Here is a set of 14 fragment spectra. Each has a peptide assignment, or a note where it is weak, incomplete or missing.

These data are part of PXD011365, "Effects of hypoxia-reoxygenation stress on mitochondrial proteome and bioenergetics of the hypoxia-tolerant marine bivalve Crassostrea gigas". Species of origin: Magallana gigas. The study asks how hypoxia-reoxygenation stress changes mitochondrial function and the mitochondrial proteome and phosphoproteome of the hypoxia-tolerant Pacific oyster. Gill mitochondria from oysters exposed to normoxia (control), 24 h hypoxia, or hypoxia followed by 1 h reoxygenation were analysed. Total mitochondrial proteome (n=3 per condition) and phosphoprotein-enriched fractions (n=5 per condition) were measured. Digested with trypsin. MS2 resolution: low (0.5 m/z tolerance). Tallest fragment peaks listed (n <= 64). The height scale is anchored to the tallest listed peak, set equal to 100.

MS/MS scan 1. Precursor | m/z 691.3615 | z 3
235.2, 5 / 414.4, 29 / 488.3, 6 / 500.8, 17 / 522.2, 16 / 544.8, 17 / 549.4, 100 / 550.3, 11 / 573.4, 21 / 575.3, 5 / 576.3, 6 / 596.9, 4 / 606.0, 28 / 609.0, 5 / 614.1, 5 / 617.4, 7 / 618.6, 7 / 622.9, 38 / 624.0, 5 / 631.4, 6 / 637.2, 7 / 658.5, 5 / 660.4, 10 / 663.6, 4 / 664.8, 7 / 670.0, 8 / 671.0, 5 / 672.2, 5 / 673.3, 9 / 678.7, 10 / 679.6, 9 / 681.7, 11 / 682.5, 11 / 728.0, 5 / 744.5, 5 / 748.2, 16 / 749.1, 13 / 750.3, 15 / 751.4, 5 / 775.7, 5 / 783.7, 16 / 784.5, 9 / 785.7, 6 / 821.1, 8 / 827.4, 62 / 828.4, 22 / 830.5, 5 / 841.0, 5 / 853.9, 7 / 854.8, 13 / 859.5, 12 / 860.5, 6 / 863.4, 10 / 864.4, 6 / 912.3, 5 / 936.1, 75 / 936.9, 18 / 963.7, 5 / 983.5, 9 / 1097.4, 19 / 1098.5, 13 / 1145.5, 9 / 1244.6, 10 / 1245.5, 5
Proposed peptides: not identified

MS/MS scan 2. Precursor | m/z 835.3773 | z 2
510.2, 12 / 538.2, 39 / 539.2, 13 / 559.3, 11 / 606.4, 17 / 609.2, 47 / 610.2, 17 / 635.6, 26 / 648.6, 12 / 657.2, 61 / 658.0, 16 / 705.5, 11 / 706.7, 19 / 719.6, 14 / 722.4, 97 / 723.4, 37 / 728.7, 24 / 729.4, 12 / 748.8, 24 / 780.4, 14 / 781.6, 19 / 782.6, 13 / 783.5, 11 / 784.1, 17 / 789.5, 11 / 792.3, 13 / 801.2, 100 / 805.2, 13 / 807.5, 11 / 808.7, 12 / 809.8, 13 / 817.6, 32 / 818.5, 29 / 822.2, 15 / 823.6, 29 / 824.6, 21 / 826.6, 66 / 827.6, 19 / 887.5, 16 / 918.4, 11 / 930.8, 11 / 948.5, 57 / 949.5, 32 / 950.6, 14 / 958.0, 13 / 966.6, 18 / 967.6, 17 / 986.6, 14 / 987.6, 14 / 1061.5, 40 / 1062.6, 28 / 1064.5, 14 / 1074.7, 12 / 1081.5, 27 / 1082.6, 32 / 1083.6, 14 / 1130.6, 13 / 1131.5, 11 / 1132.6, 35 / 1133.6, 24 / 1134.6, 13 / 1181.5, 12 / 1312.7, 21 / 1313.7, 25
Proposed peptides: no peptide assigned

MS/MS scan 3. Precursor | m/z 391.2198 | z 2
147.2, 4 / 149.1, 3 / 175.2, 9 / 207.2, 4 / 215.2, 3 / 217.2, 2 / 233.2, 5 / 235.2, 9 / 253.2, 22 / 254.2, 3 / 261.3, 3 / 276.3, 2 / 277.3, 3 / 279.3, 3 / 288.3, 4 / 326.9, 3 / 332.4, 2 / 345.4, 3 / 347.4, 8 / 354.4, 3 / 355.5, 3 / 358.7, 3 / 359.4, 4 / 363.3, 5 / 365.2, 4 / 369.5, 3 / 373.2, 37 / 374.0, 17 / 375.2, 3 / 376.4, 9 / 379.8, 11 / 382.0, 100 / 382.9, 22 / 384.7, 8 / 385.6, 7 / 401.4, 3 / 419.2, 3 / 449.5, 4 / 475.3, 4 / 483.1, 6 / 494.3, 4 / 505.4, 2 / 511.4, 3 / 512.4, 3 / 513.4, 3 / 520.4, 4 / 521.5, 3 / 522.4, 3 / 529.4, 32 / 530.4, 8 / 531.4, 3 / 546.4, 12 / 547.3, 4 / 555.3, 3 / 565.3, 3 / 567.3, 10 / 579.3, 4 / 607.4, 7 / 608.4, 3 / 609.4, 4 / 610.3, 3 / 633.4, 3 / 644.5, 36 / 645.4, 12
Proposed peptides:
- HDAGLLR [75%]
Fragment annotation: y1 (175.2) | b2-H2O (235.2) | b2 (253.2) | y2 (288.3) | b4-H2O (363.3) | p-H2O²⁺ (382.0) | y3 (401.4) | b5 (494.3) | y5-NH3 (512.4) | y5 (529.4) | y5 isotope (530.4) | b6 (607.4) | b6 isotope (608.4) | y6 (644.5) | y6 isotope (645.4)

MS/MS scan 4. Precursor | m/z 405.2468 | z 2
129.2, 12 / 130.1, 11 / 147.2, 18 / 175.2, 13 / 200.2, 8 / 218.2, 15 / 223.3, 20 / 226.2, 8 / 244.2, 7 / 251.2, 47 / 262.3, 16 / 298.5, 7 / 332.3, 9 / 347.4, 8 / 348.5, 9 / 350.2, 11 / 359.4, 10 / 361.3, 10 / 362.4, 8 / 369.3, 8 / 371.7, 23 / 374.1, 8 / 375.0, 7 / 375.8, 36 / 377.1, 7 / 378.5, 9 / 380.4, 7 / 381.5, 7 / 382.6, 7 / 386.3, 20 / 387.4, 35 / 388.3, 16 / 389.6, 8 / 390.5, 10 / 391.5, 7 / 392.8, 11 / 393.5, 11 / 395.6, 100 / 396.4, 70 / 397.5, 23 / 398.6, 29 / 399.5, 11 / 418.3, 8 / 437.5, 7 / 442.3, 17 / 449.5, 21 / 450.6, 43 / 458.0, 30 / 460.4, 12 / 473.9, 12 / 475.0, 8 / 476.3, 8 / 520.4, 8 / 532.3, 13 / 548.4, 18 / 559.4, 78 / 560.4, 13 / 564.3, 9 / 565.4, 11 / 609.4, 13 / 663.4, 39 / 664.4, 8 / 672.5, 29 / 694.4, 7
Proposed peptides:
- HLVVVDK [95%]
Modified residues: none | Chemical formula: C37H64N10O10 | Calculated mass: 808.4807 Da | Precursor mass error: -2.0 ppm
Fragment annotation: y1-H2O (129.2) | y1 (147.2) | a2 (223.3) | y2-H2O (244.2) | b2 (251.2) | y2 (262.3) | b3 (350.2) | y3 (361.3) | y4-H2O (442.3) | y4 (460.4) | b5 (548.4) | y5 (559.4) | y5 isotope (560.4) | b6 (663.4) | b6 isotope (664.4) | y6 (672.5)

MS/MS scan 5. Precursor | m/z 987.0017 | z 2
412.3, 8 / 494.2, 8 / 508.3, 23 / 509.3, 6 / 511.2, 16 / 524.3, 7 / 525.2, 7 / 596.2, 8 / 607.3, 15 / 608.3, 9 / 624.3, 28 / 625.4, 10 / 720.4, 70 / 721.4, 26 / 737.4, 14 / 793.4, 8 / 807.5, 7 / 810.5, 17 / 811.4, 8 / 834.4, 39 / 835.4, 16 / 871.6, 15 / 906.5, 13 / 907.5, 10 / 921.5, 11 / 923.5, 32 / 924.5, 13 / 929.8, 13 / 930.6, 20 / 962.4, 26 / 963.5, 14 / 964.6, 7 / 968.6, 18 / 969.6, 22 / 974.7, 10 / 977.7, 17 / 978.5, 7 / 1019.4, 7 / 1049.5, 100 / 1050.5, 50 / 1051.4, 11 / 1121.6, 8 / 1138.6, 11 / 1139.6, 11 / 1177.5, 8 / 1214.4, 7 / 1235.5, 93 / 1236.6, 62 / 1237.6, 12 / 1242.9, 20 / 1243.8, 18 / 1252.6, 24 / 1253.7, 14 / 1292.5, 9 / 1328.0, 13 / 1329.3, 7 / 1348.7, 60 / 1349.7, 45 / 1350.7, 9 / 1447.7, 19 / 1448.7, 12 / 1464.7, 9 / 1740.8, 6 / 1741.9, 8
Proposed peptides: no confident match

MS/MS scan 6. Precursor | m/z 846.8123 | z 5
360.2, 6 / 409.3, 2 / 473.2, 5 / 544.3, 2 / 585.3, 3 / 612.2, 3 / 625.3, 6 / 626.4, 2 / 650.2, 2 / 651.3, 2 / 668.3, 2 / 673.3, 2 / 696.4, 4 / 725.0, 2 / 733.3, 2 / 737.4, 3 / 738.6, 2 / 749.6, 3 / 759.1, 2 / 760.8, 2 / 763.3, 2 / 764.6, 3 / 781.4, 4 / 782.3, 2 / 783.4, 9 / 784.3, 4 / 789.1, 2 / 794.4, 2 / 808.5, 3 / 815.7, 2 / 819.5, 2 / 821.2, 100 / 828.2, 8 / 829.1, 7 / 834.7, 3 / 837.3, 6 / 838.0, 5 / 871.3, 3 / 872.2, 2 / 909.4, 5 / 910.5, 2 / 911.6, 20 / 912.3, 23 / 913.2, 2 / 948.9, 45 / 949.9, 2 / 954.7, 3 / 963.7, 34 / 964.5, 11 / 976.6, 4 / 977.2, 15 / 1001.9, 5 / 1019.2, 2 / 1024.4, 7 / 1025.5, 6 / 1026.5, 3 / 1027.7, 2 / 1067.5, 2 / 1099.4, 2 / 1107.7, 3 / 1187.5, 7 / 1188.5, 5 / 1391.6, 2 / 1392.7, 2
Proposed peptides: unidentified

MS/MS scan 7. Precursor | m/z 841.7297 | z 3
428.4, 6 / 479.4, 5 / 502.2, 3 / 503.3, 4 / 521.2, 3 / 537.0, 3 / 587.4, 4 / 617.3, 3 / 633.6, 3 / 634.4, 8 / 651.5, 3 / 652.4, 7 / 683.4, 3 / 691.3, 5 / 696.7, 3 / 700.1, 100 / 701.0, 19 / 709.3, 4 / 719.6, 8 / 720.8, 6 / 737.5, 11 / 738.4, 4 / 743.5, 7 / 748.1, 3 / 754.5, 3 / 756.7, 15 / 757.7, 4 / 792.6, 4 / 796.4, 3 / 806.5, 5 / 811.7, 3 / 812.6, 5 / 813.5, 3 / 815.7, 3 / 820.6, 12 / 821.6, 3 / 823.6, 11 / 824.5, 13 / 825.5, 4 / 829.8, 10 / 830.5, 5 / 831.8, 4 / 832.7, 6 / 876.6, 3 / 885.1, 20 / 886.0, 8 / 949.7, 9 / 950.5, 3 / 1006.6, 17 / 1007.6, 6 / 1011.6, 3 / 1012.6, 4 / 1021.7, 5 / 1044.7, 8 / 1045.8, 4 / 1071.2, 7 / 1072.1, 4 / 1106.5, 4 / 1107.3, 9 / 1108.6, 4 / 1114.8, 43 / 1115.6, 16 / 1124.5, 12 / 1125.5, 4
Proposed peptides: no reliable match

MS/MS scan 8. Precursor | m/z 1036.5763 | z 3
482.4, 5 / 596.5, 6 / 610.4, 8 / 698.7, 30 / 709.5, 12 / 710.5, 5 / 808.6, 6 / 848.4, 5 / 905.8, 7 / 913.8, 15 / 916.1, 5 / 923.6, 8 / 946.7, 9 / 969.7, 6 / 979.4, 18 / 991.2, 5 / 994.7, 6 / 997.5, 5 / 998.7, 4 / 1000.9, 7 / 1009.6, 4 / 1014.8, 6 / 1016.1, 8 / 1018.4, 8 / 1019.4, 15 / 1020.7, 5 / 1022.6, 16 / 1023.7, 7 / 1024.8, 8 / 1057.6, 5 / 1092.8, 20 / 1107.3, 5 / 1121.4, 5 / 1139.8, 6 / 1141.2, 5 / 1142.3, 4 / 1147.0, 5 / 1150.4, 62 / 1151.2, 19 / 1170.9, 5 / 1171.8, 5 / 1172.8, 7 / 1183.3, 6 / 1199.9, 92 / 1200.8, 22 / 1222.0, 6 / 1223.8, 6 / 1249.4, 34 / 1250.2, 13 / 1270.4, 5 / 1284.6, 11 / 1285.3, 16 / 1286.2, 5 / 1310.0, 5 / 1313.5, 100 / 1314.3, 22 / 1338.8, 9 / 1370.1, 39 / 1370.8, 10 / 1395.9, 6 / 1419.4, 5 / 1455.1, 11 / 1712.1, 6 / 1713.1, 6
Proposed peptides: unassigned

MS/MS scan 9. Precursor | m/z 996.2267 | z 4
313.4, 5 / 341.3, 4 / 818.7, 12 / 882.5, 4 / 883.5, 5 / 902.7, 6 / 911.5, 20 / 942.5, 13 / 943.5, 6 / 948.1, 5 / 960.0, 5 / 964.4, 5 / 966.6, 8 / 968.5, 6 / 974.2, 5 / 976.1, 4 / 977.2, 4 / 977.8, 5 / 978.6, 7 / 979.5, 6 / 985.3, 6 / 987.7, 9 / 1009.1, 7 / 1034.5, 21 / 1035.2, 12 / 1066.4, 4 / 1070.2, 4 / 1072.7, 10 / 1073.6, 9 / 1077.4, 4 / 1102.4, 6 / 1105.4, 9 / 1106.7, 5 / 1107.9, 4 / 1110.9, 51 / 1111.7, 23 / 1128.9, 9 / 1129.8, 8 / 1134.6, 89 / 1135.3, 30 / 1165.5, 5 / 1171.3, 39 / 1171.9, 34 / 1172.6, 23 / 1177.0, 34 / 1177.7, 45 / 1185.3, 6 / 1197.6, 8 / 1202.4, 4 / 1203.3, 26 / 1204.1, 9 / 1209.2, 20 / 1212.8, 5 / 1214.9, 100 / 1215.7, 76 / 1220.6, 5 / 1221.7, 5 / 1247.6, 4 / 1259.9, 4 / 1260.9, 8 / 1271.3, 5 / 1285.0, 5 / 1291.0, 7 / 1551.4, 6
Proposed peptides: unidentified

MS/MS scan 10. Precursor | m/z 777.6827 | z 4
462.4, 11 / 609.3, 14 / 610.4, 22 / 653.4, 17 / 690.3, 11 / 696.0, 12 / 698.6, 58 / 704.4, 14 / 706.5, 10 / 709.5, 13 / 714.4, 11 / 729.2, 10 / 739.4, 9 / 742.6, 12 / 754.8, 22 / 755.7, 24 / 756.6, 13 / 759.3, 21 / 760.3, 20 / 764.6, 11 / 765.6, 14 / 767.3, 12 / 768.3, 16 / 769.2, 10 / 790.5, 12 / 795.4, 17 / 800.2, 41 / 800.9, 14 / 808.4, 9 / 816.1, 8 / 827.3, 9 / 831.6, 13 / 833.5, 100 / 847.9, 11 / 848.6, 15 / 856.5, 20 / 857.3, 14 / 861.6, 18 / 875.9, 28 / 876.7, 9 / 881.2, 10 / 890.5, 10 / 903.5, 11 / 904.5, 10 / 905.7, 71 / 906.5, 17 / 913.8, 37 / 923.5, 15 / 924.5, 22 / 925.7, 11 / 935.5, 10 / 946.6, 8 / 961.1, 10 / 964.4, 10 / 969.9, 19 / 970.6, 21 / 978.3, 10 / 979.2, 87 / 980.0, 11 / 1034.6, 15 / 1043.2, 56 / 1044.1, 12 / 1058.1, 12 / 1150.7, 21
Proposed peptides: not identified

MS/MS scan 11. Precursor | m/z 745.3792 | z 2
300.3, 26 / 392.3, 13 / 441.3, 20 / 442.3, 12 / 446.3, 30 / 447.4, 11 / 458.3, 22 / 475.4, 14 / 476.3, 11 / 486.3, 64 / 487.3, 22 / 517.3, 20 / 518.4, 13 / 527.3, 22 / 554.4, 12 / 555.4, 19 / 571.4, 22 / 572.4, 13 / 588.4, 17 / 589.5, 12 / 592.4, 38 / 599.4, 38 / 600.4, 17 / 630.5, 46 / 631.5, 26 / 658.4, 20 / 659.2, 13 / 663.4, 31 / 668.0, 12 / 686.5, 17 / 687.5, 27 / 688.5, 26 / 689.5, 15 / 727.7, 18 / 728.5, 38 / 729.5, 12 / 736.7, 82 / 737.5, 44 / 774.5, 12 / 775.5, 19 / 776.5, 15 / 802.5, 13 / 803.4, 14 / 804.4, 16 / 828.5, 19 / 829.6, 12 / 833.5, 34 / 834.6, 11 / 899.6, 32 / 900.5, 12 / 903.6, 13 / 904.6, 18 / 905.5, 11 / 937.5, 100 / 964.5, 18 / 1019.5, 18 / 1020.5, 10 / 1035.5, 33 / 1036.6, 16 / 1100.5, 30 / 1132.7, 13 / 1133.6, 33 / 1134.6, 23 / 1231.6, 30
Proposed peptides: none found

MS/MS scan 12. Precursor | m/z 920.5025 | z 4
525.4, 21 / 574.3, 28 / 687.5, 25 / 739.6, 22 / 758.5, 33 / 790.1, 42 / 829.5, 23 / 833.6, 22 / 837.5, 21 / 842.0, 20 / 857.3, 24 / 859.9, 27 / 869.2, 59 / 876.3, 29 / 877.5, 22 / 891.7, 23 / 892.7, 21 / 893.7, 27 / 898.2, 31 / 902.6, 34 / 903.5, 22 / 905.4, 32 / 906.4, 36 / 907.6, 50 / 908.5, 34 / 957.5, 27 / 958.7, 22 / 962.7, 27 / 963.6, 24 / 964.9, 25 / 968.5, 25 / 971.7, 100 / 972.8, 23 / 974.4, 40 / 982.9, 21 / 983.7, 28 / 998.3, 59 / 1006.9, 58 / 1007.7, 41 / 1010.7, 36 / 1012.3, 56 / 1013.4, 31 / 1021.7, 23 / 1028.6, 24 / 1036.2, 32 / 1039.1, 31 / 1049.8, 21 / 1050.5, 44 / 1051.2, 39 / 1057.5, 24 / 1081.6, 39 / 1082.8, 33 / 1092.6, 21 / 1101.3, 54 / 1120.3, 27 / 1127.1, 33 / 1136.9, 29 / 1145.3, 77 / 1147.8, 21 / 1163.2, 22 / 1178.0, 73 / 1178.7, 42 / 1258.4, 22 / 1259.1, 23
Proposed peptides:
- ALIKNPSILVLDEATSALDAESEQIVQAALDNVVK with an M+1 precursor [90%]
Modified residues: none | Chemical formula: C161H273N41O56 | Calculated mass: 3676.9775 Da
Fragment annotation: b10²⁺ (525.4) | y5 (574.3) | y6 (687.5) | b14²⁺ (739.6) | y7 (758.5) | b15²⁺ (790.1) | y8 (829.5) | b16²⁺ (833.6) | b8 (837.5) | b17²⁺ (869.2) | y9 (957.5) | y18²⁺ (971.7) | b19²⁺ (982.9) | y19²⁺ (1006.9) | a10 (1021.7) | b10 (1049.8) | y20²⁺ (1050.5) | y21²⁺ (1101.3) | b22²⁺ (1127.1) | y22²⁺ (1136.9) | y24²⁺ (1259.1)

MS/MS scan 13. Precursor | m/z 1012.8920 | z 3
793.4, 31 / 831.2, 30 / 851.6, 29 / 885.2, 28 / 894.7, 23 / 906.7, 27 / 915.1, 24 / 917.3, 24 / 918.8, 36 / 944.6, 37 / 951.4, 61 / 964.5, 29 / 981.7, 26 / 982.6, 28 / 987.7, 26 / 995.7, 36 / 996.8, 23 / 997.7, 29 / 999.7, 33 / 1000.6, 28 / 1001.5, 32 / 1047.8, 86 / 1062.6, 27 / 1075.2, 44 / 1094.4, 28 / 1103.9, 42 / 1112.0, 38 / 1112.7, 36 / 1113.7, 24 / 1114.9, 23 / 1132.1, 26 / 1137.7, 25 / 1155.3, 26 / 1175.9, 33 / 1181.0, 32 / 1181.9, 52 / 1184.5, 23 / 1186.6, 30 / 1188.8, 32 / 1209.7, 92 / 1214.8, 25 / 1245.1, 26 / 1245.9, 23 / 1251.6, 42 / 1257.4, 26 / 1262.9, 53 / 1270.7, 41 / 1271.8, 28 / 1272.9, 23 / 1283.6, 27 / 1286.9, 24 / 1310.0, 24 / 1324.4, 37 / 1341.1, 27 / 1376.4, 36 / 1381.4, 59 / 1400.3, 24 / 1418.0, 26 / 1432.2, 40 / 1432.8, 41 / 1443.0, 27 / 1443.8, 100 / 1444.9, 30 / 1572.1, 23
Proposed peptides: no reliable match

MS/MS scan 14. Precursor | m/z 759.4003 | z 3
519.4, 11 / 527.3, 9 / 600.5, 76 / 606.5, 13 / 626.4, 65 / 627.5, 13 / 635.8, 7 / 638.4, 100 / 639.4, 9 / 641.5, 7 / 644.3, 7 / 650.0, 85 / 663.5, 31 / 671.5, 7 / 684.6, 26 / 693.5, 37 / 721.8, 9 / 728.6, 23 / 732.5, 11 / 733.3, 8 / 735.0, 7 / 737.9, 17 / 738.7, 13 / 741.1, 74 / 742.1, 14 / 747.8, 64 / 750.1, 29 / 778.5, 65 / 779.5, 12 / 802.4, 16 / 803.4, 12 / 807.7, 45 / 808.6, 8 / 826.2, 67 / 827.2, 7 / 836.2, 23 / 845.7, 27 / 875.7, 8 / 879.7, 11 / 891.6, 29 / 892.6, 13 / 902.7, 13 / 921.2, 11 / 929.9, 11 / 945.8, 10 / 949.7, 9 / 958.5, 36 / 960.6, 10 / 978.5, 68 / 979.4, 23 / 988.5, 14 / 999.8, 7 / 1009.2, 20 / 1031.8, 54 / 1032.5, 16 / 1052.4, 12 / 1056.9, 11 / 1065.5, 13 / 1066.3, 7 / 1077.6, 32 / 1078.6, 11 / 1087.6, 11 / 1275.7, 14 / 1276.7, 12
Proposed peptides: no confident match